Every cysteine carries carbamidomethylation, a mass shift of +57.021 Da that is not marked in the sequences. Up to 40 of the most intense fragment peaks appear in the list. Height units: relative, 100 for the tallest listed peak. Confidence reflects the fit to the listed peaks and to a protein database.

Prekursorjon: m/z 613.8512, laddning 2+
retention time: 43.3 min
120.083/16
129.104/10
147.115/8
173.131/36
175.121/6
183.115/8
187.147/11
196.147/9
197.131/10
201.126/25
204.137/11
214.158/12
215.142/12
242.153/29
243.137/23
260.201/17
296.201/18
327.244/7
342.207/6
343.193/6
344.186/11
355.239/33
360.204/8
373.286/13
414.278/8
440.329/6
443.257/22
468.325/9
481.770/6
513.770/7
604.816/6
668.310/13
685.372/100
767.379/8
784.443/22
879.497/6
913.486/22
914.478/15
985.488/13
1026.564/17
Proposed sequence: VTIEVPVEGQR (0.99)
Modified residues: none
Formula: C53H91N15O18
Theoretical neutral mass: 1225.6667 Da
Matched intensity: 58%
Backbone bonds with an ion: 6 of 10
Precursor neutral mass: 1225.688 Da
What each peak is: 175.121: y(1) +R | 360.204: y(3) +GQ | 685.372: y(6) +PVE | 343.193: y(6)^2+ | 784.443: y(7) +V | 913.486: y(8) +E | 1026.564: y(9) +I | 201.126: b(2) +VT | 443.257: b(4) +IE | 183.115: b(2)-H2O | 296.201: b(3)-H2O | 173.131: a(2) | 187.147: internal-TI-CO | 197.131: internal-VP | 215.142: internal-TI | 243.137: internal-IE | 342.207: internal-IEV | 344.186: internal-TIE

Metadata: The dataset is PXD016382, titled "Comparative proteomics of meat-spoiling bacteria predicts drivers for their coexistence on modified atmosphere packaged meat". Sample conditions: material: bacterial cells; medium: meat simulation medium; time: exponential growth phase. Enzyme used for proteolysis: trypsin. Mass spectrometer Q Exactive HF-X, fragmentation HCD.